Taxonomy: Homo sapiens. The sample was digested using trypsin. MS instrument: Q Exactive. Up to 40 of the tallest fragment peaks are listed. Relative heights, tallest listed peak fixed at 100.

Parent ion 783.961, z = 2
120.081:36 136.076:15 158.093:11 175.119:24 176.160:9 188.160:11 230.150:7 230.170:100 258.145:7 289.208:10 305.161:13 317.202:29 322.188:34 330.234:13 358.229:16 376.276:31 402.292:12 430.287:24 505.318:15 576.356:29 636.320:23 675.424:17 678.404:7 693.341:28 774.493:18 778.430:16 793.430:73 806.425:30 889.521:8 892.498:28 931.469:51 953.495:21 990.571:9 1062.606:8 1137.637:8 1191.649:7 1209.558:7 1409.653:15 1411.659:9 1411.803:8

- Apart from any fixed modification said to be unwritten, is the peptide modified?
  Yep: a TMT 6/10/11-plex tag on the N-terminus and a TMT 6/10/11-plex tag on K10.

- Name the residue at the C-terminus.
  Lysine [K].

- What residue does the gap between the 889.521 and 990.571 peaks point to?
  The peaks are 101.050 apart, matching threonine (T) with residue mass 101.048.

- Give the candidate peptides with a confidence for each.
  [TMT6plex]-SLFTDVVAEK[TMT6plex] [0.99]

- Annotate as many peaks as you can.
  - 120.081: F immonium
- 230.170: whole tag
- 289.208: a1
- 317.202: b1
- 376.276: y1
- 402.292: a2
- 430.287: b2
- 505.318: y2
- 576.356: y3
- 675.424: y4
- 678.404: b4
- 774.493: y5
- 793.430: b5
- 889.521: y6
- 892.498: b6
- 990.571: y7
- 1062.606: b8
- 1137.637: y8
- 1191.649: b9

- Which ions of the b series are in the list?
  b1, b2, b4, b5, b6, b8 and b9.

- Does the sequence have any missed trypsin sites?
  Missed cleavages: none.

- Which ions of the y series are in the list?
  y1, y2, y3, y4, y5, y6, y7 and y8.